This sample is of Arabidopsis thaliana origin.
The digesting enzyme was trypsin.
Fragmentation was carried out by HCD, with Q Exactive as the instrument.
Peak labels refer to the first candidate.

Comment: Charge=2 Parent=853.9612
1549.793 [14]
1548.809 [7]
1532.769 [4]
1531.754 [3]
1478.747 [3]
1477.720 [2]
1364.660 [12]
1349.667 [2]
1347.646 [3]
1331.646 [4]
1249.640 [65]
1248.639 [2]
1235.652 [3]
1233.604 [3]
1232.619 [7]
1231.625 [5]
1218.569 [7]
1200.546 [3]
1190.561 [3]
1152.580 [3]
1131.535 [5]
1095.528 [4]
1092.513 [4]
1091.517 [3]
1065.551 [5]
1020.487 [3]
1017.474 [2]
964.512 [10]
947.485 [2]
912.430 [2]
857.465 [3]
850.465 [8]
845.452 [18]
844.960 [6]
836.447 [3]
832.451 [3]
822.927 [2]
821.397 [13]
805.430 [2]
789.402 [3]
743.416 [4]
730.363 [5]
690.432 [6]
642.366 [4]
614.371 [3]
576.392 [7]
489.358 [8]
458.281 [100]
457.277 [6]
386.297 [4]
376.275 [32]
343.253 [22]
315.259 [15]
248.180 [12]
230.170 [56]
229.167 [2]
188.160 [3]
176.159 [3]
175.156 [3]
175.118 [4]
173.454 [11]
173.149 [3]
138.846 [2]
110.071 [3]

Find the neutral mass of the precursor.
(m/z − 1.00728) × 2 = 1705.908 Da.

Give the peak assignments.
y(1) = 376.275, y(2) = 489.358, y(3) = 576.392, y(4) = 690.432, y(5) = 850.465, y(6) = 964.512, y(7) = 1065.551, y(8) = 1152.580, y(9) = 1249.640, y(10) = 1364.660, b(1) = 343.253, b(2) = 458.281, b(4) = 642.366, b(5) = 743.416, b(6) = 857.465, b(7) = 1017.474, b(8) = 1131.535, b(9) = 1218.569, b(10) = 1331.646, y(5)-18 = 832.451, y(6)-17 = 947.485, y(9)-18 = 1231.625, y(9)-17 = 1232.619, y(10)-17 = 1347.646, b(9)-18 = 1200.546, a(1) = 315.259, a(4) = 614.371, a(9) = 1190.561, precursor-18^2+ = 844.960, precursor-17^2+ = 845.452, intact tag = 230.170

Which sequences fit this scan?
{"[TMT6plex]-IDPSTNC[Carbamidomethyl]NSIK[TMT6plex]": "very strong, 99%"}

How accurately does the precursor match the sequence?
Calc. m/z 853.9610, error +0.2 ppm.

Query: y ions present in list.
y1, y2, y3, y4, y5, y6, y7, y8, y9 and y10.

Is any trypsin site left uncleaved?
No missed cleavages.